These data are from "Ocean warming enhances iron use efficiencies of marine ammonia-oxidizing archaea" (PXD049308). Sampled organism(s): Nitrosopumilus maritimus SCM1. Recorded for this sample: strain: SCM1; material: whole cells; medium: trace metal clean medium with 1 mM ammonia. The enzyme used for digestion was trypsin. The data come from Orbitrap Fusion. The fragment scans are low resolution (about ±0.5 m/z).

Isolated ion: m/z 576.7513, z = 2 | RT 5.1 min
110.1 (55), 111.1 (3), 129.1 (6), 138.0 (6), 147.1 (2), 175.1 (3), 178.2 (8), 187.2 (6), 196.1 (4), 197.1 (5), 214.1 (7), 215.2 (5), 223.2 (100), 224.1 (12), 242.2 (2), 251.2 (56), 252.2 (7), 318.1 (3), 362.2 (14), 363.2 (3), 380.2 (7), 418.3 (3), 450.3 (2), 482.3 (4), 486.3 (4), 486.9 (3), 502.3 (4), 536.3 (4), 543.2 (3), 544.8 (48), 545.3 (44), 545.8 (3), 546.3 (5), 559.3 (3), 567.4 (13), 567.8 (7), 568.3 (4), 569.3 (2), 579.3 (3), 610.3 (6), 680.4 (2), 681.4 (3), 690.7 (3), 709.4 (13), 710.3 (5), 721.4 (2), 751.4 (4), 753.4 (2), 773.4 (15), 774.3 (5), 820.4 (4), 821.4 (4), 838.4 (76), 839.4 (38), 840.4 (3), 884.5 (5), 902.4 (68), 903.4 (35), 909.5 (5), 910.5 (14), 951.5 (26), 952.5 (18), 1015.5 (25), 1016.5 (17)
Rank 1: HIEYQM[+15.9949]C[+57.0215]R
Posterior probability: 0.99
Modified residues: oxidation on M6 and carbamidomethylation on C7 | Mass error: +2.5 ppm | Cleavages seen: 6 of 7 | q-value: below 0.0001 | Protein match: Carbamoyl-phosphate synthase L chain ATP-binding (Nmar_0273, A9A341) | Species: Nitrosopumilus maritimus | Measured neutral mass: 1151.488 Da | Residues the ladder does not order: M6-C7
Peak annotations:
y1 +R	175.1
y3 +M[+15.9949]C[+57.0215]	482.3
y4 +Q	610.3
y5 +Y	773.4
y6 +E	902.4
y7 +I	1015.5
b2 +HI	251.2
b3 +E	380.2
b4 +Y	543.2
y2-NH3	318.1
y6-H2O	884.5
b3-H2O	362.2
a2	223.2
parent-H2O++	567.8
y5 isotope	774.3
y6 isotope	903.4
y7 isotope	1016.5